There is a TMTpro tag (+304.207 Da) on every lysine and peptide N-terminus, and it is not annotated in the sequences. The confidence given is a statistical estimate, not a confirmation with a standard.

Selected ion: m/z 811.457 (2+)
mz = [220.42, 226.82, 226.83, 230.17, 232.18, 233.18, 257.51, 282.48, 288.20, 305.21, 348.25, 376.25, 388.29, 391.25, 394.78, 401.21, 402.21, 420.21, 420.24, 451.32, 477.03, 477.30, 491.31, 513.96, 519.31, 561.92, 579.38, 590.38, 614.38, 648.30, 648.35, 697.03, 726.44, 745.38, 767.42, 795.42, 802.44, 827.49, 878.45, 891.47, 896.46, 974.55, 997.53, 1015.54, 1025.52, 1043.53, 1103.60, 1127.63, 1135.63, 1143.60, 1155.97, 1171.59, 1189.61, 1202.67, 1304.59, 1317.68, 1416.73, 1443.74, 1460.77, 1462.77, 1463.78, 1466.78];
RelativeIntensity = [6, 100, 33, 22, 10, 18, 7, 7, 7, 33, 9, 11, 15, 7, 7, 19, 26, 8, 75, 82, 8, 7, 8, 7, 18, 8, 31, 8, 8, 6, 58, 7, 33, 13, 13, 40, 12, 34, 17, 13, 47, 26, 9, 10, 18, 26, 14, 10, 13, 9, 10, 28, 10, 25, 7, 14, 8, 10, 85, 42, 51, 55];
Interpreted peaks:
y1 +K: 451.32
y2 +Q: 579.38
y3 +F: 726.44
y4 +T: 827.49
y5 +F: 974.55
y6 +E: 1103.60
y7 +V: 1202.67
b1 +D: 420.24
b2 +V: 519.31
b3 +E: 648.35
b4 +F: 795.42
b5 +T: 896.46
b6 +F: 1043.53
b7 +Q: 1171.59
b5-18: 878.45
b6-18: 1025.52
a2: 491.31
a4: 767.42
a6: 1015.54
a7: 1143.60
precursor-18(2+): 802.44
tag ion: 305.21
Peptide matches:
#1 DVEFTFQK - 99%
Elemental formula: C63[13C]14H118N12[15N]4O21
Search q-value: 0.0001
Precursor neutral mass: 1620.899 Da
Stretches of unproven order: none

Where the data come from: Proteins were digested with trypsin. Run on Orbitrap Fusion Lumos.